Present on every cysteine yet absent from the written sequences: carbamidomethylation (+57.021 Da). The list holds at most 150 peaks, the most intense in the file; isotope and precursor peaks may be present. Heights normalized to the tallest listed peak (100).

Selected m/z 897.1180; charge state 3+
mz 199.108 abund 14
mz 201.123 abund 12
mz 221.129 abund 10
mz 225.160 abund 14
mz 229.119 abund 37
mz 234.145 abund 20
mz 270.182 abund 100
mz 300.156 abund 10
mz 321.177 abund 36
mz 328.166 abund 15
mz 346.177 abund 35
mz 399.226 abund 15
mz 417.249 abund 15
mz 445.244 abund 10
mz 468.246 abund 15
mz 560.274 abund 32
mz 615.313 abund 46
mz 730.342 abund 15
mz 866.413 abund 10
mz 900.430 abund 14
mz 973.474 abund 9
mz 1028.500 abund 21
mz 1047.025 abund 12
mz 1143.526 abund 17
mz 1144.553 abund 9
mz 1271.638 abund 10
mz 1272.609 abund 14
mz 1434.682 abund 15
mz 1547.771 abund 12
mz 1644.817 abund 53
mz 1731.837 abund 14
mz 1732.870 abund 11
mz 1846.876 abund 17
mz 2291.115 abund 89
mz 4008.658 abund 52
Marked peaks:
* 199.108 = int PT
* 201.123 = int VE-28
* 229.119 = int VE
* 234.145 = y2
* 270.182 = b3
* 321.177 = y3
* 328.166 = int PTF-18
* 346.177 = int PTF
* 399.226 = b4
* 445.244 = int PTFV
* 468.246 = y4
* 560.274 = int PTFVD
* 615.313 = y5
* 730.342 = y6
* 900.430 = y8
* 973.474 = y17(2+)
* 1028.500 = y9
* 1047.025 = y18(2+)
* 1143.526 = y10
* 1271.638 = y11
* 1434.682 = y12
* 1547.771 = y13
* 1644.817 = y14
* 1731.837 = y15
* 1846.876 = y16
* 2291.115 = y20
Proposed sequence: GIVEPTFVDSPLYKDQGIDFFSSK
Reliability: confident
Modifications: none
Formula: C125H185N27O39
Error: -0.0 ppm
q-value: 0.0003
Taxon: Verticillium dahliae
Residues the ladder does not order: G1-V3, P5-T6, G17-I18, S23-K24

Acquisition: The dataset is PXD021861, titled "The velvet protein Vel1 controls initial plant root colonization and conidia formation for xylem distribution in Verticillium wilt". Biological source: Verticillium dahliae JR2. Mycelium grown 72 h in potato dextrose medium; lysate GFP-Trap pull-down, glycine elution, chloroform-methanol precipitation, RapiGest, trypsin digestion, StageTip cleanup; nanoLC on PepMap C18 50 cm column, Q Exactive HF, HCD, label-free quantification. Sample details: strain: JR2; material: mycelium; medium: potato dextrose medium; time: 72 h growth; extract: GFP-Trap affinity pull-down. The protein sample was treated with trypsin for digestion. The measurements were made on Q Exactive HF. Peaks come from MaxQuant's processed lists, in which most multiply charged fragments are given as 1+.